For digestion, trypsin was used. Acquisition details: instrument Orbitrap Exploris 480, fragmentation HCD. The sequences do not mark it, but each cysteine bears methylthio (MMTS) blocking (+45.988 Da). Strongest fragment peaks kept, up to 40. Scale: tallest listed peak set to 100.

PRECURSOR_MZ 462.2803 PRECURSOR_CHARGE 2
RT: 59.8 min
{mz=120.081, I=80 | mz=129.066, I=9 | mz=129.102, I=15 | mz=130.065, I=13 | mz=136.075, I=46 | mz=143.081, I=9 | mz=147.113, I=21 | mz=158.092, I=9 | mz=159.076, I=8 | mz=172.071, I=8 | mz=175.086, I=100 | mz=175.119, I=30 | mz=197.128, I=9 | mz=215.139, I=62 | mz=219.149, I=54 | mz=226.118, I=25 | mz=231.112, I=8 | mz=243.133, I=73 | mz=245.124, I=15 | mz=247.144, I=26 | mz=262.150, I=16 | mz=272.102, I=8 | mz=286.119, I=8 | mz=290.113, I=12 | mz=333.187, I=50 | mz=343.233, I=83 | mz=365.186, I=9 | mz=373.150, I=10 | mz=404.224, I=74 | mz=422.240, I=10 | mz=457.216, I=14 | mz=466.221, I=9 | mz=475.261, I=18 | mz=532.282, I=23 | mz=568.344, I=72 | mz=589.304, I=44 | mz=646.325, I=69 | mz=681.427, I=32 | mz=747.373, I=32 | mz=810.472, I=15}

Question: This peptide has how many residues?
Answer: 8 residues in total.

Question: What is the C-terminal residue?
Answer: K (lysine).

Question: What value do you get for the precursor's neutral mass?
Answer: 922.546 Da, calculated as (m/z − 1.00728) × 2.

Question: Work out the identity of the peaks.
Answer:
129.102,y1-H2O
147.113,y1
215.139,a2
243.133,b2
343.233,y3
422.240,internal PQPV
568.344,y5
681.427,y6
810.472,y7

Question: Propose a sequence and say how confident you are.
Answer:
1. IEIPQPVK 0.99

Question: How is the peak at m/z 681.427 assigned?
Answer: m/z 681.427 is labelled y6, which refers to the last 6 residues (IPQPVK), charge 1+.

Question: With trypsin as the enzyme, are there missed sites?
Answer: There are none.